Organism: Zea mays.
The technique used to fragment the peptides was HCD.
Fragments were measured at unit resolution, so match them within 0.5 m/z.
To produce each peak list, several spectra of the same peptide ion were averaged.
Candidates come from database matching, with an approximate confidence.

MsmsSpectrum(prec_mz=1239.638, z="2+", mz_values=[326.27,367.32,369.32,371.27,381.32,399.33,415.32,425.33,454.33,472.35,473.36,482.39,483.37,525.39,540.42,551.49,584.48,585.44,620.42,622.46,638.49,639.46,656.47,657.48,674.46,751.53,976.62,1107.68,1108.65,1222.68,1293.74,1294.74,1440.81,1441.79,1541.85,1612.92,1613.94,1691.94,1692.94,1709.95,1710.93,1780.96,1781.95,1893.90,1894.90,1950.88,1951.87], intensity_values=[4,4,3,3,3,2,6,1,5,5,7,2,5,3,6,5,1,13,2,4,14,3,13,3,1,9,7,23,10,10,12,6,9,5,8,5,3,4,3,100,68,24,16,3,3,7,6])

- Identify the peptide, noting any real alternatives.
  * IAETLGLAPATFADMFGEAVQAVR | secure

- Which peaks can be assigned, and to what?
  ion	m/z
b4	415.32
y4	473.36
b6	585.44
y12-H2O^2+	638.49
b8-H2O	751.53
y9	976.62
y10	1107.68
y10 M+1	1108.65
y11	1222.68
y12	1293.74
y12 M+1	1294.74
y13	1440.81
y13 M+1	1441.79
y14	1541.85
y15	1612.92
y15 M+1	1613.94
y16-H2O	1691.94
y16	1709.95
y16 M+1	1710.93
y17	1780.96
y17 M+1	1781.95
y18	1893.90
y18 M+1	1894.90

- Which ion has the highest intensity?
  m/z: 1709.95 | Ion: y16 | Description: the last 16 residues (PATFADMFGEAVQAVR), charge 1+